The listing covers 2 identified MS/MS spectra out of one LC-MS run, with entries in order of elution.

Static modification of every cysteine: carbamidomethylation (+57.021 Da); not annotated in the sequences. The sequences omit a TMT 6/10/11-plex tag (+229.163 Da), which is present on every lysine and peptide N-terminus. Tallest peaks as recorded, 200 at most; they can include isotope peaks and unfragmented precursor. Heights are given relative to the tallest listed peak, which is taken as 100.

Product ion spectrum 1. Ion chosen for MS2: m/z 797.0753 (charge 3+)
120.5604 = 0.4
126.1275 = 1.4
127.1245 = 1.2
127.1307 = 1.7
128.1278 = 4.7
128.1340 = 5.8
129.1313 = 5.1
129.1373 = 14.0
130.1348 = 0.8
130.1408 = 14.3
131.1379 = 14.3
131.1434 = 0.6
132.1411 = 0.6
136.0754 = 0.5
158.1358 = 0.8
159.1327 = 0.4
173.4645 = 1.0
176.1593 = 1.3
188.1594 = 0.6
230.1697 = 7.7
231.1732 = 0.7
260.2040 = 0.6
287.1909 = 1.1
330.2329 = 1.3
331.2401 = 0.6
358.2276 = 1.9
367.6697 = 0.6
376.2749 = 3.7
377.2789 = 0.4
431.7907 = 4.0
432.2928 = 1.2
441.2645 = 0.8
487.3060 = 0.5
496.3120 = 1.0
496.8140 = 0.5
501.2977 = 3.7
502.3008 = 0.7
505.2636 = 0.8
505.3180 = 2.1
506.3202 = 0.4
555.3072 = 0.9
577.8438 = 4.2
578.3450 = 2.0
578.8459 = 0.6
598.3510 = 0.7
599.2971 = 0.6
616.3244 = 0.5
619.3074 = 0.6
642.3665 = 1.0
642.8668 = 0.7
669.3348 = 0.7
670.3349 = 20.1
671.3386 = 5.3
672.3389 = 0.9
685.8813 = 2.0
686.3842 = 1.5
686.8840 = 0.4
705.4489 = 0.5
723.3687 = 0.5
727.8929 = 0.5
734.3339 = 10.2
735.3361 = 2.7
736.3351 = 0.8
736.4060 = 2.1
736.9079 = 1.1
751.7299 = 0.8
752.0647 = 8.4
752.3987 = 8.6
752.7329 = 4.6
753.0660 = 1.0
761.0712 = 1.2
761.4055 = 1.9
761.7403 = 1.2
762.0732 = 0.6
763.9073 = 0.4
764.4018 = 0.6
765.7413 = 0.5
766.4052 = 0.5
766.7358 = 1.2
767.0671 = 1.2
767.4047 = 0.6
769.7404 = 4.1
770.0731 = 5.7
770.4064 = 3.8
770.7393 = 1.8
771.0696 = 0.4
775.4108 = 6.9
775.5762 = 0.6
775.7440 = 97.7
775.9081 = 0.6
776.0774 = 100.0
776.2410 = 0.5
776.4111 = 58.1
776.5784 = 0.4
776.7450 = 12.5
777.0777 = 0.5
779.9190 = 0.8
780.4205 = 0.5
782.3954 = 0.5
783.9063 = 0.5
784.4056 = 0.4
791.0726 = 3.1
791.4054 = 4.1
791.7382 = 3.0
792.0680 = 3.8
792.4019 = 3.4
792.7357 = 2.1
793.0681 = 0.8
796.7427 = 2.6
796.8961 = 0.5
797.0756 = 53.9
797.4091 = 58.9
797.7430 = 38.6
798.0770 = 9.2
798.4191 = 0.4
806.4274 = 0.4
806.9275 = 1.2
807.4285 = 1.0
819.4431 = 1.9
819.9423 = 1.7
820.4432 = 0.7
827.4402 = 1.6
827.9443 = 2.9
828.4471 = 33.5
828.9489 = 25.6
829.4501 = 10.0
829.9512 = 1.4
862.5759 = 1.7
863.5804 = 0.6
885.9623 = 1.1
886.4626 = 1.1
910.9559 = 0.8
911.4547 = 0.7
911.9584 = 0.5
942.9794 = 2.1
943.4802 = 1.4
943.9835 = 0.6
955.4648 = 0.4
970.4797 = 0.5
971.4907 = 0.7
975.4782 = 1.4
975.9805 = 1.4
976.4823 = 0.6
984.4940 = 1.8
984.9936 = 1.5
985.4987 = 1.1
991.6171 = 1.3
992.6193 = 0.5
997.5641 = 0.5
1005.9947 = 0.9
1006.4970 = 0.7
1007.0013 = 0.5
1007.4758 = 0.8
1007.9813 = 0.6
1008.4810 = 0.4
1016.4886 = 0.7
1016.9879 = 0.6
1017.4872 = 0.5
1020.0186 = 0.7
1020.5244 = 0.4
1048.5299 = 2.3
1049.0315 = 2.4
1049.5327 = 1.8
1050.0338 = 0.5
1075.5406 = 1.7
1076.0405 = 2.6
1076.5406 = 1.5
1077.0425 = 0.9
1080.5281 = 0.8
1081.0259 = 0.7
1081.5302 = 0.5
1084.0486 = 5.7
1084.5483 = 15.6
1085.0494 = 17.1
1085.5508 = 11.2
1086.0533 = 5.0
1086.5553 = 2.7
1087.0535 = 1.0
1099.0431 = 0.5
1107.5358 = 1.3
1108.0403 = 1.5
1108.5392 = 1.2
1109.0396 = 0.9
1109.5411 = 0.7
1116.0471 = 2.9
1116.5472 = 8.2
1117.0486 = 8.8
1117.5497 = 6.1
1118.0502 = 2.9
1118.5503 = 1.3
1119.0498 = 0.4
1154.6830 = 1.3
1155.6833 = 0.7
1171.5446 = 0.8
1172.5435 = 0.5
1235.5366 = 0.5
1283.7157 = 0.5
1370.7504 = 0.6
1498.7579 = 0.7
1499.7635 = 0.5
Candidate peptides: {"GAM(ox)NDPSTSEYEKEK": 0.99}
PTMs: oxidation on M3 | Chemical formula: C93[13C]12H168N21[15N]3O36S | Theoretical neutral mass: 2388.2087 Da | Cleavages seen: 14 of 14 | Order not shown by the fragments: none
What each peak is: 126.1275 [reporter ion] | 127.1245 [reporter ion] | 127.1307 [reporter ion] | 128.1278 [reporter ion] | 128.1340 [reporter ion] | 129.1313 [reporter ion] | 129.1373 [reporter ion] | 130.1348 [reporter ion] | 130.1408 [reporter ion] | 131.1379 [reporter ion] | 131.1434 [reporter ion] | 132.1411 [reporter ion 13C] | 136.0754 [immonium Y] | 230.1697 [whole tag] | 231.1732 [whole tag 13C] | 287.1909 [b1] | 330.2329 [a2] | 358.2276 [b2] | 376.2749 [y1] | 377.2789 [y1 13C] | 431.7907 [y3^2+] | 432.2928 [y3^2+ 13C] | 441.2645 [b3-64] | 487.3060 [y2-18] | 496.3120 [y4^2+] | 496.8140 [y4^2+ 13C] | 505.2636 [b3] | 505.3180 [y2] | 506.3202 [y2 13C] | 555.3072 [b4-64] | 577.8438 [y5^2+] | 578.3450 [y5^2+ 13C] | 578.8459 [y5^2+ 13C2] | 619.3074 [b4] | 642.3665 [y6^2+] | 642.8668 [y6^2+ 13C] | 670.3349 [b5-64] | 671.3386 [b5-64 13C] | 672.3389 [b5-64 13C2] | 685.8813 [y7^2+] | 686.3842 [y7^2+ 13C] | 686.8840 [y7^2+ 13C2] | 727.8929 [y8-17^2+] | 734.3339 [b5] | 735.3361 [b5 13C] | 736.3351 [b5 13C2] | 736.4060 [y8^2+] | 736.9079 [y8^2+ 13C] | 775.7440 [precursor-64^3+] | 776.0774 [precursor-64^3+ 13C] | 776.4111 [precursor-64^3+ 13C2] | 776.7450 [precursor-64^3+ 13C3] | 779.9190 [y9^2+] | 780.4205 [y9^2+ 13C] | 791.0726 [precursor-18^3+] | 791.4054 [precursor-18^3+ 13C] | 791.7382 [precursor-18^3+ 13C2] | 792.0680 [precursor-18^3+ 13C3] | 797.0756 [precursor^3+] | 797.4091 [precursor^3+ 13C] | 797.7430 [precursor^3+ 13C2] | 798.0770 [precursor^3+ 13C3] | 819.4431 [y10-18^2+] | 819.9423 [y10-18^2+ 13C] | 820.4432 [y10-18^2+ 13C2] | 828.4471 [y10^2+] | 828.9489 [y10^2+ 13C] | 829.4501 [y10^2+ 13C2] | 829.9512 [y10^2+ 13C3] | 862.5759 [y3] | 863.5804 [y3 13C] | 885.9623 [y11^2+] | 886.4626 [y11^2+ 13C] | 942.9794 [y12^2+] | 943.4802 [y12^2+ 13C] | 943.9835 [y12^2+ 13C2] | 955.4648 [b8-64] | 991.6171 [y4] | 992.6193 [y4 13C] | 1007.4758 [b14^2+] | 1007.9813 [b14^2+ 13C] | 1008.4810 [b14^2+ 13C2] | 1154.6830 [y5] | 1155.6833 [y5 13C] | 1171.5446 [b10-64] | 1172.5435 [b10-64 13C] | 1235.5366 [b10] | 1283.7157 [y6] | 1370.7504 [y7]

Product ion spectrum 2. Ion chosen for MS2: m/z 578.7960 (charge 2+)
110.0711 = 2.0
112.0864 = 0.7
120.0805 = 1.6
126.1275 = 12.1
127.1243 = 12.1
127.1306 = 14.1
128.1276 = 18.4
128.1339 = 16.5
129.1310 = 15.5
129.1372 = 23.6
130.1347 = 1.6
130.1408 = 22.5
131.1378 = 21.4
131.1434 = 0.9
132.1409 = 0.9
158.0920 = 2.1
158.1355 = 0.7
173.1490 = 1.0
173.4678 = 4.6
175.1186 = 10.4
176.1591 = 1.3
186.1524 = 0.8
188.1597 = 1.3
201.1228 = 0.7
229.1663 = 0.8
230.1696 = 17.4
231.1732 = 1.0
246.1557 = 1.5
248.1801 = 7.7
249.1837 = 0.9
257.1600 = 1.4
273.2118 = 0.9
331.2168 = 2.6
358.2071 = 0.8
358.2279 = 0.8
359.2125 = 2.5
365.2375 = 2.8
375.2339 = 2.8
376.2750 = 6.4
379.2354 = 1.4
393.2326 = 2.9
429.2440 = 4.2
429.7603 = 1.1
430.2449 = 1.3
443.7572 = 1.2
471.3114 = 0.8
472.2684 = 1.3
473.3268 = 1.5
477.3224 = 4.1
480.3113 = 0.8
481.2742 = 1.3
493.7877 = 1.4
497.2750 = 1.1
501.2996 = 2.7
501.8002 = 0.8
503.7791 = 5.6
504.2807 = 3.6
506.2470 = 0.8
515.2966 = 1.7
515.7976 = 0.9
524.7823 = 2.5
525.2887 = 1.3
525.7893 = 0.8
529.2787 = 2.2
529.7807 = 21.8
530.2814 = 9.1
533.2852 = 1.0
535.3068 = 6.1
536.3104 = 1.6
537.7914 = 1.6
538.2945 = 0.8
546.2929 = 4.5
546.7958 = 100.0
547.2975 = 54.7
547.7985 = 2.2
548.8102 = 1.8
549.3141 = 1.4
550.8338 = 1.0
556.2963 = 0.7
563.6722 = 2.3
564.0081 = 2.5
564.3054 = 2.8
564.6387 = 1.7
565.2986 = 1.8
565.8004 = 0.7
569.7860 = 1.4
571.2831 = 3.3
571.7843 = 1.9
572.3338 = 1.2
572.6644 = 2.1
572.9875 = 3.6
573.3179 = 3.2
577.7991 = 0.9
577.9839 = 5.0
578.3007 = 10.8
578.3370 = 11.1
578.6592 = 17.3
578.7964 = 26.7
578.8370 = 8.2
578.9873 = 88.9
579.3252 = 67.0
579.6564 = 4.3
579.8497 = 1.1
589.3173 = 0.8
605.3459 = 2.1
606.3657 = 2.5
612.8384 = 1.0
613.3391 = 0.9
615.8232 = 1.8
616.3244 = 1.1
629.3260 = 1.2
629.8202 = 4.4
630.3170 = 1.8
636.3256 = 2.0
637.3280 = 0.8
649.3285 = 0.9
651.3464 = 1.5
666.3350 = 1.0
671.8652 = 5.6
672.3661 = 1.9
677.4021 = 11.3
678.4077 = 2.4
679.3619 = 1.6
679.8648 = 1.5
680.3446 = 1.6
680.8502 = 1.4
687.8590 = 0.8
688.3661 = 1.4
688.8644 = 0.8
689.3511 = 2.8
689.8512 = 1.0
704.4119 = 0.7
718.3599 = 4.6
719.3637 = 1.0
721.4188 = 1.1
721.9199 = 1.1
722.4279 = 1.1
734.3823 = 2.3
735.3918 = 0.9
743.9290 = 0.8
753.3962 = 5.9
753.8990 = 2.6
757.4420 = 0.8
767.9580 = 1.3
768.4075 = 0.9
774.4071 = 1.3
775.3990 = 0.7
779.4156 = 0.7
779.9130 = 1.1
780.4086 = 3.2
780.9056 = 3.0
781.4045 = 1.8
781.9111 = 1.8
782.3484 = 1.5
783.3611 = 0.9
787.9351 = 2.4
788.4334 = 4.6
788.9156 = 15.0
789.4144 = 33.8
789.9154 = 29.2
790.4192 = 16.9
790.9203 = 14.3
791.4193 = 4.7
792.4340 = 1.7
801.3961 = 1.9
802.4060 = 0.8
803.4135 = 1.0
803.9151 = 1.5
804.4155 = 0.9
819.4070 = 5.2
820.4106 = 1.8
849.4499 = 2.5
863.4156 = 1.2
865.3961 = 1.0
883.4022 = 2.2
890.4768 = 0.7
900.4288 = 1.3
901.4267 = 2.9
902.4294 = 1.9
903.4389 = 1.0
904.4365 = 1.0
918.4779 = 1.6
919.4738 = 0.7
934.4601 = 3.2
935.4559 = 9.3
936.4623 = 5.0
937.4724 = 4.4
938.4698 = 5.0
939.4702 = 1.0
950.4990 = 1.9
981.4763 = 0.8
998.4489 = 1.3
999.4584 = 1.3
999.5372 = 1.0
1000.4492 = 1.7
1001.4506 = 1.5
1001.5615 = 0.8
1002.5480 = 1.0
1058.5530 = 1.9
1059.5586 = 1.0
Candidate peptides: {"EM(ox)FETVR": 0.90}
PTMs: oxidation on M2 | Chemical formula: C47[13C]4H82N11[15N]O16S | Theoretical neutral mass: 1155.5797 Da | Cleavages seen: 5 of 6 | Order not shown by the fragments: F3-E4
What each peak is: 112.0864 [immonium R-17] | 120.0805 [immonium F] | 126.1275 [reporter ion] | 127.1243 [reporter ion] | 127.1306 [reporter ion] | 128.1276 [reporter ion] | 128.1339 [reporter ion] | 129.1310 [reporter ion] | 129.1372 [reporter ion] | 130.1347 [reporter ion] | 130.1408 [reporter ion] | 131.1378 [reporter ion] | 131.1434 [reporter ion] | 132.1409 [reporter ion 13C] | 158.0920 [y1-17] | 175.1186 [y1] | 230.1696 [whole tag] | 231.1732 [whole tag 13C] | 257.1600 [y2-17] | 331.2168 [a1] | 358.2071 [y3-17] | 359.2125 [b1] | 375.2339 [y3] | 506.2470 [b2] | 546.7958 [precursor-64^2+] | 547.2975 [precursor-64^2+ 13C] | 547.7985 [precursor-64^2+ 13C2] | 569.7860 [precursor-18^2+] | 578.7964 [precursor^2+] | 589.3173 [b3-64] | 651.3464 [y5] | 718.3599 [b4-64] | 719.3637 [b4-64 13C] | 734.3823 [y6-64] | 735.3918 [y6-64 13C] | 782.3484 [b4] | 819.4070 [b5-64] | 820.4106 [b5-64 13C] | 865.3961 [b5-18] | 883.4022 [b5] | 918.4779 [b6-64] | 919.4738 [b6-64 13C]

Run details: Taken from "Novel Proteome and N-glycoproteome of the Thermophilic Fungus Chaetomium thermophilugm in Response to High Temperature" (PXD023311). Taxonomy: Thermochaetoides thermophila. The proteins were cleaved with trypsin. Spectra were acquired by HCD fragmentation; the instrument was Q Exactive Plus.